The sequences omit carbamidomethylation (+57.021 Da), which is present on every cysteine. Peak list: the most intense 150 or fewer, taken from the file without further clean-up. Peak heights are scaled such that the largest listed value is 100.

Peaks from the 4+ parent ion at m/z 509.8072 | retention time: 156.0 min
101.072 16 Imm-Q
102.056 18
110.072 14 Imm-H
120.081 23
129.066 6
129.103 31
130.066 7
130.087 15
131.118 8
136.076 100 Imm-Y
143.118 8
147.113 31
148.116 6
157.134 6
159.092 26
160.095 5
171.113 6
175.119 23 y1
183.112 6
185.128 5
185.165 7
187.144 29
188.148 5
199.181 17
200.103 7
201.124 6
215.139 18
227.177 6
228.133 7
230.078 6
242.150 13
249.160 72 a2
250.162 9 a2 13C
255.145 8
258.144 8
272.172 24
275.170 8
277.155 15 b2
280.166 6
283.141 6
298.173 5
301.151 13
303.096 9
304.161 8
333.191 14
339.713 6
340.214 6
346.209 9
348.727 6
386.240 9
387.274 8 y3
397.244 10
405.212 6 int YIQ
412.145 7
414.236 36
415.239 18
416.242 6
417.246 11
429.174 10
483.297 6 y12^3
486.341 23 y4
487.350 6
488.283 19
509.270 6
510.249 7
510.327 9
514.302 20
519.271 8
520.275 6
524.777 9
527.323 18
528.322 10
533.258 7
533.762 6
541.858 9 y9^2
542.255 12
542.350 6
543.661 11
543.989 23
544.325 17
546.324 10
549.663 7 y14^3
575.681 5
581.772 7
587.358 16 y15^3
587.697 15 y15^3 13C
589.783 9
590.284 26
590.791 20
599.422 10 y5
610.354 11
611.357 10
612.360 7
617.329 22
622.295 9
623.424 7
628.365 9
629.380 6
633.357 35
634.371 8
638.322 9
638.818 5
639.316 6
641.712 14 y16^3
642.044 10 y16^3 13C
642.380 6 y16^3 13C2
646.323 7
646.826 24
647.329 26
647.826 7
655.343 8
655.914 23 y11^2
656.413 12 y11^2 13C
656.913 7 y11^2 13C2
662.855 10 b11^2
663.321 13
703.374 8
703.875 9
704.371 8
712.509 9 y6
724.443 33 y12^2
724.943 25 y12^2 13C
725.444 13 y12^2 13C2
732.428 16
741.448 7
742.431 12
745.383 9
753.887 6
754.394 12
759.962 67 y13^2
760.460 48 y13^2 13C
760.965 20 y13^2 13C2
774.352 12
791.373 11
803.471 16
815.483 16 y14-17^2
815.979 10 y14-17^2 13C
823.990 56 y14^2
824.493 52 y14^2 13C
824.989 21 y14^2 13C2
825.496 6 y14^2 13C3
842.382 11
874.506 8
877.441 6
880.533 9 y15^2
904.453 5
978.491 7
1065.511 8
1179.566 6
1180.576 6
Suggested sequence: IYIQAHIDRDVLIVLVR
Probability: 0.99
Runners-up: none
Modified residues: none
Calculated mass: 2035.1942 Da
Precursor mass error: +2.7 ppm
Share of listed intensity explained: 39%
Bond coverage: 12 of 16
Precursor neutral mass: 2035.200 Da
Order taken from the database: I7-D8, R9-V11, L15-V16
Looks chimeric with: NDGAAILAAVSSIAQK (3+, m/z 510.28): 147.113 is y1, 230.078 is b2, 275.170 is y2, 346.209 is y3, 429.174 is b5, 542.255 is b6, 546.324 is y5, 633.357 is y6, 655.343 is b7, 732.428 is y7, 874.506 is y9

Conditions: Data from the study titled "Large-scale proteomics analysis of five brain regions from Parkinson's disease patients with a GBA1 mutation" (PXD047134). Species sampled: Homo sapiens. Experimental condition: material: brain tissue; clinical group: idiopathic Parkinson's disease. Enzyme used for proteolysis: trypsin. MS instrument: Q Exactive HF | fragmentation: HCD.